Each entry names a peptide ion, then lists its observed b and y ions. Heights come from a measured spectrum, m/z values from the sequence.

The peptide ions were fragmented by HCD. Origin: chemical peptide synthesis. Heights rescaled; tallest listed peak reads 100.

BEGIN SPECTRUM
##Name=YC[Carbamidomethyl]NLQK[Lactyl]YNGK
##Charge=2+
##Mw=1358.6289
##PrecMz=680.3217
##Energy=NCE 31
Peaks
  147.113 <36> [y1]
  204.134 <58> [y2]
  318.177 <76> [y3]
  461.753 <5> [y7++]
  481.241 <100> [y4]
  809.415 <58> [y6]
  922.499 <55> [y7]
  1036.542 <99> [y8]
  1042.466 <3> [b7]
  1156.509 <4> [b8]
END SPECTRUM

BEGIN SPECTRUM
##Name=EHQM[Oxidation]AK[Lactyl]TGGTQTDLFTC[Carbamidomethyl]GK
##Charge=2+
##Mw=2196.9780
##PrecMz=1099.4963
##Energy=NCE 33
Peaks
  147.113 <12> [y1]
  204.134 <33> [y2]
  267.109 <100> [b2]
  395.167 <73> [b3]
  542.203 <18> [b4]
  613.240 <28> [b5]
  737.317 <7> [b13++]
  813.356 <49> [b6]
  914.404 <16> [b7]
  971.425 <10> [b8]
  1129.494 <8> [b10]
  1227.567 <18> [y11]
  1257.553 <8> [b11]
  1284.589 <30> [y12]
  1473.627 <10> [b13]
  1586.712 <19> [b14]
  1733.780 <9> [b15]
END SPECTRUM

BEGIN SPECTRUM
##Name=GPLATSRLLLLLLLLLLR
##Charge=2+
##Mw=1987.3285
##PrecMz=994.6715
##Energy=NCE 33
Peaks
  155.081 <4> [b2]
  175.119 <72> [y1]
  268.166 <4> [b3]
  288.203 <100> [y2]
  339.203 <9> [b4]
END SPECTRUM

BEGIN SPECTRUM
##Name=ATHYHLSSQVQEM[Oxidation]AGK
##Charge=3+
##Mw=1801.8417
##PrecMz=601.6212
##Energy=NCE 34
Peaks
  147.113 <62> [y1]
  173.092 <58> [b2]
  204.134 <56> [y2]
  275.171 <44> [y3]
  305.640 <29> [b5++]
  310.151 <36> [b3]
  362.182 <43> [b6++]
  405.698 <60> [b7++]
  422.207 <55> [y4]
  449.214 <23> [b8++]
  473.214 <30> [b4]
  513.244 <38> [b9++]
  551.249 <65> [y5]
  562.778 <25> [b10++]
  597.295 <21> [y11++]
  610.273 <100> [b5]
  626.807 <8> [b11++]
  679.308 <78> [y6]
  723.357 <49> [b6]
  778.376 <96> [y7]
  810.389 <19> [b7]
  897.421 <17> [b8]
  906.435 <14> [y8]
  993.467 <28> [y9]
  1025.480 <33> [b9]
  1080.499 <27> [y10]
  1124.548 <13> [b10]
  1193.583 <11> [y11]
END SPECTRUM

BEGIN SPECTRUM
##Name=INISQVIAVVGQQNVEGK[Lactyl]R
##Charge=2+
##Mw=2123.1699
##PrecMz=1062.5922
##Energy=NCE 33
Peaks
  175.119 <44> [y1]
  228.134 <46> [b2]
  341.218 <28> [b3]
  428.250 <19> [b4]
  432.257 <36> [y3]
  655.377 <23> [b6]
  839.499 <18> [b8]
  902.469 <16> [y7]
  1087.549 <100> [y9]
  1186.617 <83> [y10]
  1285.686 <49> [y11]
  1356.723 <84> [y12]
  1469.807 <67> [y13]
  1568.875 <21> [y14]
  1696.934 <16> [y15]
END SPECTRUM

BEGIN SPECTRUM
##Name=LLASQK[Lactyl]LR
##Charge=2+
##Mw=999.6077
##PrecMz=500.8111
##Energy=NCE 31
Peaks
  175.119 <32> [y1]
  227.175 <30> [b2]
  288.203 <15> [y2]
  298.213 <5> [b3]
  308.692 <1> [y4++]
  352.208 <2> [y5++]
  387.727 <1> [y6++]
  488.319 <10> [y3]
  513.303 <1> [b5]
  616.378 <9> [y4]
  703.410 <22> [y5]
  713.419 <2> [b6]
  774.447 <100> [y6]
  887.531 <11> [y7]
END SPECTRUM

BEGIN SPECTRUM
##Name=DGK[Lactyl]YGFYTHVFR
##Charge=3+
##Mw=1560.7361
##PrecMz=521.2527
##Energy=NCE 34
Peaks
  173.056 <34> [b2]
  175.119 <42> [y1]
  279.661 <28> [y4++]
  322.187 <32> [y2]
  330.185 <19> [y5++]
  373.172 <84> [b3]
  411.716 <34> [y6++]
  421.256 <45> [y3]
  485.251 <19> [y7++]
  513.761 <52> [y8++]
  558.315 <70> [y4]
  595.293 <28> [y9++]
  659.362 <100> [y5]
  822.426 <90> [y6]
  969.494 <18> [y7]
  1026.516 <51> [y8]
  1189.579 <8> [y9]
END SPECTRUM

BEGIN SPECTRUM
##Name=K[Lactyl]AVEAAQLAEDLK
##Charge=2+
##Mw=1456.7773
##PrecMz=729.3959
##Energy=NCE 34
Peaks
  147.113 <19> [y1]
  260.197 <20> [y2]
  272.160 <96> [b2]
  371.229 <100> [b3]
  375.224 <14> [y3]
  500.271 <10> [b4]
  504.266 <19> [y4]
  575.304 <29> [y5]
  642.346 <4> [b6]
  688.388 <21> [y6]
  770.404 <5> [b7]
  816.446 <15> [y7]
  887.483 <46> [y8]
  958.520 <60> [y9]
  1087.563 <77> [y10]
  1186.631 <78> [y11]
  1257.668 <34> [y12]
END SPECTRUM

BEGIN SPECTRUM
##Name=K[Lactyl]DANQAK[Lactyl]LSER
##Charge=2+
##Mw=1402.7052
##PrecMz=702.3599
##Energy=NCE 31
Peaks
  175.119 <100> [y1]
  304.162 <4> [y2]
  315.148 <7> [b5++]
  316.150 <9> [b2]
  387.187 <10> [b3]
  391.194 <9> [y3]
  452.248 <3> [y7++]
  501.230 <2> [b4]
  504.278 <6> [y4]
  629.289 <3> [b5]
  700.326 <2> [b6]
  704.394 <5> [y5]
  775.431 <13> [y6]
  903.489 <6> [y7]
  1017.532 <3> [y8]
  1088.569 <8> [y9]
  1100.558 <1> [b9]
  1203.596 <2> [y10]
END SPECTRUM

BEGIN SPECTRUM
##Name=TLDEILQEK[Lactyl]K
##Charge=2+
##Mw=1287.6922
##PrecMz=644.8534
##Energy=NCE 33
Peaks
  147.113 <74> [y1]
  215.139 <100> [b2]
  330.166 <67> [b3]
  347.229 <80> [y2]
  459.209 <34> [b4]
  476.271 <34> [y3]
  571.801 <10> [b9++]
  604.330 <45> [y4]
  717.414 <66> [y5]
  830.498 <28> [y6]
  959.541 <20> [y7]
  1074.568 <42> [y8]
END SPECTRUM